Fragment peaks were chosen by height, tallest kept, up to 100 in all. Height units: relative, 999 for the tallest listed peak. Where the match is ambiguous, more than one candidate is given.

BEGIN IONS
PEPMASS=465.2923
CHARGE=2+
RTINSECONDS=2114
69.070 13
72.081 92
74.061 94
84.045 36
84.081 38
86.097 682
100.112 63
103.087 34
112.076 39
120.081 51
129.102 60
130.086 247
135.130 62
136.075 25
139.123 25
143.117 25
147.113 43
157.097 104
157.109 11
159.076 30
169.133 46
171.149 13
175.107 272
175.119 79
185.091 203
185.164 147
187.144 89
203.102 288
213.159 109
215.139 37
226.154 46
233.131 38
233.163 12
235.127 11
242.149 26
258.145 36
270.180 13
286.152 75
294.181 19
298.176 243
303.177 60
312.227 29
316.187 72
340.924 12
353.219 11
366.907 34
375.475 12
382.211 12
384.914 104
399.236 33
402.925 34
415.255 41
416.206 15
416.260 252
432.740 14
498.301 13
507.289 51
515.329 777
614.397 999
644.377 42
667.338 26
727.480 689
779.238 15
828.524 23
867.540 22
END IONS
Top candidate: TTIVVIQR
How sure: 0.99
Mass error: -0.6 ppm | Share of listed intensity explained: 79% | Observed mass: 928.570 Da | Stretches of unproven order: none
Fragment assignments:
* 175.12 = y1
* 303.18 = y2
* 416.26 = y3
* 515.33 = y4
* 614.40 = y5
* 727.48 = y6
* 828.52 = y7
* 203.10 = b2
* 316.19 = b3
* 415.26 = b4
* 157.11 = y1-H2O
* 286.15 = y2-NH3
* 399.24 = y3-NH3
* 498.30 = y4-NH3
* 185.09 = b2-H2O
* 298.18 = b3-H2O
* 74.06 = a1
* 175.11 = a2
* 185.16 = int(IV-CO)
* 187.14 = int(TI-CO)
* 213.16 = int(IV)
* 215.14 = int(TI)
* 242.15 = int(IQ)
* 312.23 = int(IVV)
* 72.08 = immonium V
* 84.05 = immonium Q-NH3
* 86.10 = immonium L/I

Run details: The specimen is from Paramecium tetraurelia. Proteins were subjected to digestion with trypsin. These spectra were measured on timsTOF Pro 2.